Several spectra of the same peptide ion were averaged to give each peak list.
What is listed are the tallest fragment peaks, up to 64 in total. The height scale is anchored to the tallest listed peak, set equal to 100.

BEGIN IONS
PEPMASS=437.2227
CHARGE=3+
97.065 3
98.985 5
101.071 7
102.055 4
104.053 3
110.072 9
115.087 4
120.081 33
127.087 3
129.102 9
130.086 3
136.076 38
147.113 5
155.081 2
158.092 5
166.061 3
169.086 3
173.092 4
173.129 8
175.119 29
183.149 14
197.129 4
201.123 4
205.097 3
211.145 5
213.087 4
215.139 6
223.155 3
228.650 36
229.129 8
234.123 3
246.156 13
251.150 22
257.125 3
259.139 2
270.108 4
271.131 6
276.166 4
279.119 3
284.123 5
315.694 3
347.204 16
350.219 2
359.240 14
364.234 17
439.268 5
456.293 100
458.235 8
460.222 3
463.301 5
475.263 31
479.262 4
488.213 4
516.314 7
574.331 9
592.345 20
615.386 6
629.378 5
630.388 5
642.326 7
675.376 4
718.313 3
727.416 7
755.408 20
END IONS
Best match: FGPDAFTVQATR, 0.99
Chemical formula: C59H88N16O18
Monoisotopic mass: 1308.6463 Da
Share of listed intensity explained: 28%
Cleavages seen: 8 of 11
Protein match: NADH-quinone oxidoreductase subunit C/D (nuoC, P33599)
Protein positions: 29-40
Order not fixed by the main ion series: F1-G2, P3-A5
Peak assignments:
F immonium: 120.08
y4: 475.26
y1: 175.12
y3: 347.20
y5: 574.33
y4-H2O++: 229.13
y4-NH3: 458.24
Q immonium: 101.07
y1-NH3: 158.09
internal PDA: 284.12
y6: 675.38
b5: 488.21
internal GPD: 270.11
y2: 276.17
b7-H2O: 718.31
a5: 460.22
b2: 205.10
y2-NH3: 259.14

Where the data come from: The sample is from Escherichia coli. MS/MS fragmentation: HCD.